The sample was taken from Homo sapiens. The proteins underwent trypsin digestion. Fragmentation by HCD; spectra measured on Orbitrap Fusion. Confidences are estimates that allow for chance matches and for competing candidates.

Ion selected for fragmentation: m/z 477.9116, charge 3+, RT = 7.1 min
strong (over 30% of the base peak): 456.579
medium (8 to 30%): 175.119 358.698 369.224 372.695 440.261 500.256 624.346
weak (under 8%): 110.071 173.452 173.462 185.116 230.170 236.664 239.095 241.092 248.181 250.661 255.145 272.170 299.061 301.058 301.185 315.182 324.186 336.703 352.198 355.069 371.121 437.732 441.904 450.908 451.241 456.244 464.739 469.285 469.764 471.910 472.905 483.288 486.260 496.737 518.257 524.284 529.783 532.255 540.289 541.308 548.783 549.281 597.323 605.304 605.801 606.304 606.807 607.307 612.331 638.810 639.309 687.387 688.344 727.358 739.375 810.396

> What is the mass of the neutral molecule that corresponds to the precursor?
From (m/z − 1.00728) × 3 we get 1430.713 Da.

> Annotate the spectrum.
175.119 y1 +R
272.170 y2 +P
369.224 y3 +P
185.116 y3^2
440.261 y4 +A
541.308 y5 +T
688.344 y6 +M[+15.9949]
250.661 b2^2 +[+229.1629]-NR
315.182 b3^2 +E
372.695 b4^2 +D
496.737 b6^2 +M[+15.9949]T
532.255 b7^2 +A
255.145 y2-17
352.198 y3-17
524.284 y5-17
624.346 y6-64
739.375 y7-64
483.288 b2-17
612.331 b3-17
727.358 b4-17
456.579 prec-64^3
471.910 prec-18^3
230.170 whole tag

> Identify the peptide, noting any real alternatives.
#1 [+229.1629]-NREDM[+15.9949]TAPPR (99%)

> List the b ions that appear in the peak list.
b2, b3, b4, b6 and b7.